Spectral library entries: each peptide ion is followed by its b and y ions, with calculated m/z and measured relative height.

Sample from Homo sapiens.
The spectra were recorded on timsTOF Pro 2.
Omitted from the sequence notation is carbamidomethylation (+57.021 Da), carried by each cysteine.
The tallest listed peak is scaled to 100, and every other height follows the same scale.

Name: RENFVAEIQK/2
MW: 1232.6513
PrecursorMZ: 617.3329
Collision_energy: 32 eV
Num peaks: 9
388.255 58 y3
400.194 55 b3
517.298 58 y4
646.331 34 b5
717.368 37 b6
846.410 100 b7
959.495 58 b8
1077.557 24 y9
1087.553 33 b9

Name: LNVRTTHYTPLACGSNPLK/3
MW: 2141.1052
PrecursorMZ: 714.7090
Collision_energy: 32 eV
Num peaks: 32
357.250 19 y3
411.733 27 b7^2
471.293 16 y4
493.264 58 b8^2
528.779 84 y10^2
543.788 100 b9^2
558.325 10 y5
579.303 25 y11^2
592.315 23 b10^2
615.346 9 y6
648.857 28 b11^2
660.834 10 y12^2
684.375 21 b12^2
685.399 22 b6
729.364 14 y13^2
764.390 21 b13^2
775.377 22 y7
779.888 20 y14^2
792.901 31 b14^2
822.458 27 b7
830.412 27 y15^2
846.414 15 y8
893.439 15 b16^2
957.996 27 y17^2
959.498 13 y9
985.521 17 b8
998.507 18 b18^2
1015.018 16 y18^2
1056.551 62 y10
1086.569 23 b9
1157.598 16 y11
1320.662 10 y12

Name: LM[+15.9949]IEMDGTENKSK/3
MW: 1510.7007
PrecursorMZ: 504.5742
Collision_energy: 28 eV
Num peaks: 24
234.145 40 y2
261.127 48 b2
303.166 57 y5^2
353.690 43 y6^2
362.240 53 y3
374.211 19 b3
382.201 61 y7^2
439.714 47 y8^2
476.283 50 y4
503.253 55 b4
505.235 27 y9^2
569.756 72 y10^2
605.325 65 y5
626.298 78 y11^2
634.294 10 b5
683.305 41 b12^2
699.816 59 y12^2
706.373 43 y6
749.321 21 b6
763.394 100 y7
806.342 48 b7
878.421 66 y8
1009.462 89 y9
1138.505 41 y10

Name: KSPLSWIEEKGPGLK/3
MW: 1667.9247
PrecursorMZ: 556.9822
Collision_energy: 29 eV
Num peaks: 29
216.134 22 b2
300.197 24 y6^2
364.719 32 y7^2
414.271 38 y4
426.271 23 b4
429.240 26 y8^2
471.258 32 b8^2
471.293 58 y5
485.782 26 y9^2
513.303 32 b5
578.822 39 y10^2
599.388 39 y6
599.827 24 b10^2
622.338 60 y11^2
628.338 22 b11^2
678.880 27 y12^2
699.382 33 b6
705.375 15 b13^2
727.406 100 y13^2
728.430 47 y7
761.917 26 b14^2
770.922 84 y14^2
812.466 25 b7
857.473 69 y8
941.509 24 b8
970.557 31 y9
1070.552 9 b9
1156.636 11 y10
1243.668 16 y11

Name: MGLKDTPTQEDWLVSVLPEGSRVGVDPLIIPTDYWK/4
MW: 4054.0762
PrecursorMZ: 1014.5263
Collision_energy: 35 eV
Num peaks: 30
518.279 51 y8^2
545.275 42 b5
551.266 56 b10^2
608.779 47 b11^2
623.348 58 y10^2
646.323 22 b6
701.819 34 b12^2
712.330 25 y5
758.361 100 b13^2
807.895 46 b14^2
809.383 30 y6
844.423 55 b8
851.411 42 b15^2
900.945 30 b16^2
922.467 32 y7
957.487 74 b17^2
958.517 25 y17^2
1035.551 23 y8
1070.535 16 b19^2
1071.565 92 y19^2
1128.107 54 y20^2
1177.641 47 y21^2
1220.612 33 b22^2
1221.157 51 y22^2
1245.688 26 y10
1270.692 29 y23^2
1327.234 42 y24^2
1348.192 46 b25^2
1360.715 19 y11
1405.705 21 b26^2

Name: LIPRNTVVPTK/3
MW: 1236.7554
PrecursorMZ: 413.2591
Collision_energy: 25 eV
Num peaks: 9
227.175 12 b2
248.160 16 y2
345.213 33 y3
444.282 6 y4
506.301 100 y9^2
562.843 16 y10^2
644.398 10 y6
695.420 11 b6
794.488 6 b7

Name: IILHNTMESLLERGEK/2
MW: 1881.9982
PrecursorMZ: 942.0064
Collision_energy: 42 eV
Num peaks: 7
477.318 81 b4
591.361 69 b5
692.409 100 b6
731.405 71 y6
844.489 59 y7
1292.651 59 y11
1406.694 47 y12

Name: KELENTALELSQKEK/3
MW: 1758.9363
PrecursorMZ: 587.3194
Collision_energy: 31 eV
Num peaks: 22
276.155 68 y2
358.185 100 b6^2
366.716 84 y6^2
487.779 59 y8^2
500.271 74 b4
532.309 87 y4
614.314 31 b5
619.341 46 y5
678.854 63 b12^2
695.365 73 y12^2
715.362 53 b6
732.425 43 y6
742.901 56 b13^2
751.907 35 y13^2
786.399 33 b7
807.423 43 b14^2
816.428 50 y14^2
861.468 47 y7
899.483 34 b8
974.552 59 y8
1028.526 17 b9
1045.589 21 y9

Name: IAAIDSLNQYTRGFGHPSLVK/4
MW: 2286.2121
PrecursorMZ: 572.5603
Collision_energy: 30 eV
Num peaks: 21
340.708 22 y6^2
359.265 18 y3
543.350 56 y5
599.838 34 y11^2
680.409 33 y6
681.370 66 y12^2
684.393 30 b7
702.367 68 b13^2
737.430 22 y7
745.399 27 y13^2
798.436 27 b8
802.421 100 y14^2
804.412 31 b15^2
858.963 28 y15^2
872.942 32 b16^2
884.499 19 y8
902.479 60 y16^2
941.520 13 y9
959.992 89 y17^2
1016.534 30 y18^2
1052.053 19 y19^2

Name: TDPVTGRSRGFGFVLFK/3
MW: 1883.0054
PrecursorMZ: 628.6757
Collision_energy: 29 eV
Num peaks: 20
294.181 63 y2
407.265 16 y3
506.334 21 y4
514.268 19 b10^2
579.327 13 y10^2
616.313 33 b12^2
685.888 23 y12^2
689.847 22 b13^2
710.424 2 y6
727.373 13 b7
736.412 9 y13^2
739.381 66 b14^2
785.946 16 y14^2
795.923 100 b15^2
834.473 24 y15^2
857.492 7 y7
869.457 55 b16^2
891.986 31 y16^2
914.513 12 y8
1027.528 7 b10